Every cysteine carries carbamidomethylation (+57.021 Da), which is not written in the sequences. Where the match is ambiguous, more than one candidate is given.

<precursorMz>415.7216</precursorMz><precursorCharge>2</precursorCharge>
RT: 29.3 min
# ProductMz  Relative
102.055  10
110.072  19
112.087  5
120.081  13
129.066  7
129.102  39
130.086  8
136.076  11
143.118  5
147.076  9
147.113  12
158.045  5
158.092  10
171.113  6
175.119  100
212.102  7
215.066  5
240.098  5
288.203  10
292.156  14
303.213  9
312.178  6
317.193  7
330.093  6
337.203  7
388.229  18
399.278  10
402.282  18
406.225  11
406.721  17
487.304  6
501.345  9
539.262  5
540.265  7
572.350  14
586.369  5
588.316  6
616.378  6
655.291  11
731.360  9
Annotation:
m/z 175.119: y1
m/z 317.193: y3
m/z 388.229: y4
m/z 588.316: y6
m/z 158.092: y1-NH3
m/z 102.055: a1
m/z 406.721: precursor-H2O++
m/z 112.087: imm. R-NH3
What it could be:
1. ELAEAAAR | 0.80

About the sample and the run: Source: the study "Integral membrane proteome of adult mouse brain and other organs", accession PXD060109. The sample was prepared from Mus musculus. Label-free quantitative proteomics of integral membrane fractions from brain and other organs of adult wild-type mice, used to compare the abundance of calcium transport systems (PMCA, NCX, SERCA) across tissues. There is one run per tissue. The sample: genotype: wild type; material: spleen; extract: integral membrane fraction (carbonate-extracted); time: adult. Protease used: trypsin.